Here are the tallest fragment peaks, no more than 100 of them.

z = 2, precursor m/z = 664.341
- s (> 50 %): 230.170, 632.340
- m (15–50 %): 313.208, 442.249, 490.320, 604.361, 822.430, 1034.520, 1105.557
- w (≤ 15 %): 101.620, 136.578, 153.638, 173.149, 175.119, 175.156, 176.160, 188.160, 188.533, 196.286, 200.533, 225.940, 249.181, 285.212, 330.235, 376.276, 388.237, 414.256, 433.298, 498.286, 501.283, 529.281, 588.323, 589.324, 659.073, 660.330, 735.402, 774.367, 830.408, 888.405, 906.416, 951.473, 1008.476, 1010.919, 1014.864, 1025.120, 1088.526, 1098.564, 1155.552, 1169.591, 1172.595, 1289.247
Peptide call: [+229.1629]-M[+15.9949]ESMNGGK[+229.1629]
Confidence: firm
Elemental formula: C48[13C]8H96N12[15N]2O18S2
Calculated monoisotopic mass: 1326.6678 Da
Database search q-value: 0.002
From protein: Aldehyde dehydrogenase 1A1 (ALDH1A1, P00352)
Position in protein: 106-113
Organism: Homo sapiens
Cleavage: one end was not made by the enzyme
Stretches of unproven order: none
Marked peaks: [(376.276, "y1"), (433.298, "y2"), (490.320, "y3"), (604.361, "y4"), (735.402, "y5"), (822.430, "y6"), (951.473, "y7"), (442.249, "b2-64"), (529.281, "b3-64"), (774.367, "b5-64"), (888.405, "b7-64"), (632.340, "prec-64^2"), (230.170, "tag ion")]

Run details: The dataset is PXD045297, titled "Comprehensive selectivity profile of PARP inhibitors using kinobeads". The biological source of the sample is Homo sapiens. Kinobeads competition pull-down with PARP inhibitors (olaparib, talazoparib, niraparib) in a lysate mix of human cell lines and placenta, in a 9-point dose-response with TMT quantification. The aim is to find kinase off-targets of each inhibitor. Lysate mix (HEK293, K-562, placenta, HepG2) incubated with kinobeads and inhibitor dose series (30 uM start, 5-fold dilution); TMT labelled, no offline fractionation, Orbitrap LC-MS/MS. Sample details: material: lysate mix of HEK293, K-562, HepG2 cells and placenta; method: kinobeads pull-down, TMT labelled. The protease here was trypsin.